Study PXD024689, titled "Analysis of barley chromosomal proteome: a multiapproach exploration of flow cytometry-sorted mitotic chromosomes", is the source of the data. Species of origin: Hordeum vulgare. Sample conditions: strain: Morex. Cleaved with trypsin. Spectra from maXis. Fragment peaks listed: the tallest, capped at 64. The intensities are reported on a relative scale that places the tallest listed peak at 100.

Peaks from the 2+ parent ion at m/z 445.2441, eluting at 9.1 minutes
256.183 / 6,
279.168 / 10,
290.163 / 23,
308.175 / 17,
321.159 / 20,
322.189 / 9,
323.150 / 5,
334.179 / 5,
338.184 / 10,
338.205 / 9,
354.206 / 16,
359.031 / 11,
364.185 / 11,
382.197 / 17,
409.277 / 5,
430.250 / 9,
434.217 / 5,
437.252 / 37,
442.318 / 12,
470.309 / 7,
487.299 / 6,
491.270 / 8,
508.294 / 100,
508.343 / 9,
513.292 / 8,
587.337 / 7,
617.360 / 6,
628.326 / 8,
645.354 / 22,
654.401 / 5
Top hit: MLHAVYR
Confidence in the match: almost certain, 98%
Alternative assignments: none in contention
Precursor error: +10.8 ppm; Intensity explained: 66%; Protein match: lactoylglutathione lyase (LOC123407128, F2CQP8); Location: 25-31; Species: Hordeum vulgare
Ions assigned:
int HAV: 308.175
y2-17: 321.159
int LHA: 322.189
int AVY: 334.179
y2: 338.184
a3: 354.206
b3-18: 364.185
b3: 382.197
y3: 437.252
y4-17: 491.270
y4: 508.294
y5-17: 628.326
y5: 645.354